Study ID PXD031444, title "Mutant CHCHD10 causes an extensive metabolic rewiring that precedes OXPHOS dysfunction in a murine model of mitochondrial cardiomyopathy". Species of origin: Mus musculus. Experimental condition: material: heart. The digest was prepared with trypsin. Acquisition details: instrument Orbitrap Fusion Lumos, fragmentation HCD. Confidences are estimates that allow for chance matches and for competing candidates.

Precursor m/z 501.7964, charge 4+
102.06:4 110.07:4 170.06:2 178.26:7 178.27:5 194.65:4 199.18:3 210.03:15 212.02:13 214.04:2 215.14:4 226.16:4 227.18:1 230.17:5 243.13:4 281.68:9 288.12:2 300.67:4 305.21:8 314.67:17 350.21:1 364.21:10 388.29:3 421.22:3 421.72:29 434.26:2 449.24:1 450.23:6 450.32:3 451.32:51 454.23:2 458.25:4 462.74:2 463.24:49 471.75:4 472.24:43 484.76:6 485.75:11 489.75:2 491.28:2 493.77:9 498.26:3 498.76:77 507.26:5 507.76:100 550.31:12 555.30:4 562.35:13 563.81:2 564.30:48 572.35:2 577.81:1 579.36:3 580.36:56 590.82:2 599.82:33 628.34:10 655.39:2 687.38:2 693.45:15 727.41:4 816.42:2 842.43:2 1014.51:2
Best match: (tmtpro)-EGHVDTALALLEK(tmtpro) (prob. 99%)
Theoretical neutral mass: 2003.1548 Da; Explained intensity: 80%; Backbone bonds with an ion: 12 of 12; Source protein: Ankyrin-1 (Ank1, Q02357); Location: 509-521
Peaks accounted for: 507.76 -> b7 2+ | 498.76 -> b7-H2O 2+ | 580.36 -> y2 | 451.32 -> y1 | 463.24 -> b6-H2O 2+ | 564.30 -> b8 2+ | 472.24 -> b6 2+ | 599.82 -> b9 2+ | 421.72 -> b5 2+ | 314.67 -> b3 2+ | 693.45 -> y3 | 562.35 -> y2-H2O | 628.34 -> b3 | 364.21 -> b4 2+ | 281.68 -> y2-H2O 2+ | 305.21 -> intact tag | 226.16 -> y1 2+ | 555.30 -> b8-H2O 2+ | 215.14 -> int LE-CO | 102.06 -> imm(E) | 243.13 -> int LE | 727.41 -> b4 | 110.07 -> imm(H) | 199.18 -> int LL-CO | 491.28 -> b2 | 288.12 -> int DTA | 590.82 -> b9-H2O 2+ | 842.43 -> b5 | 434.26 -> b1 | 1014.51 -> b7 | 227.18 -> int LL